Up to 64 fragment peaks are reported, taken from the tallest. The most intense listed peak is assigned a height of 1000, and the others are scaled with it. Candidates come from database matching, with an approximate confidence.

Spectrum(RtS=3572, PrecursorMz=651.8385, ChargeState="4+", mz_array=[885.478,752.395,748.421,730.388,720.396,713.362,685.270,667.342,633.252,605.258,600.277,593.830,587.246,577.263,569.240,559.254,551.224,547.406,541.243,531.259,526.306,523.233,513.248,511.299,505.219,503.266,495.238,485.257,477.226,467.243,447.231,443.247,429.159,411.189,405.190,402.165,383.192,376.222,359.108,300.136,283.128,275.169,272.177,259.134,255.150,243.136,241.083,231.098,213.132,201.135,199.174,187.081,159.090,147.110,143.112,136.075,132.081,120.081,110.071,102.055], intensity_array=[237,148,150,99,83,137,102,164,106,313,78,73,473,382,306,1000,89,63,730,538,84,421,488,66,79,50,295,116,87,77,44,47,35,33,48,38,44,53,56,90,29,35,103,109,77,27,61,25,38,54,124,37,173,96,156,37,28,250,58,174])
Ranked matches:
* IINNAFGIEEGLM[Oxidation]TTVHSITATQK [high, 90%]
Formula: C113H186N30O38S | Calculated monoisotopic mass: 2603.3265 Da | Precursor error: -0.6 ppm | Intensity explained: 19% | Cleavages seen: 9 of 23 | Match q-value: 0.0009
Ions assigned:
- immonium E, 102.055
- immonium H, 110.071
- immonium F, 120.081
- y2, 275.169
- y3, 376.222
- y8(2+), 443.247
- b5, 526.306
- y11(2+), 593.830
- y12(2+), 667.342
- b7-NH3, 713.362
- y14-CH4SO(2+), 720.396
- b7, 730.388
- y7, 748.421
- y14(2+), 752.395
- y8, 885.478

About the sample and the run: The proteins underwent trypsin digestion.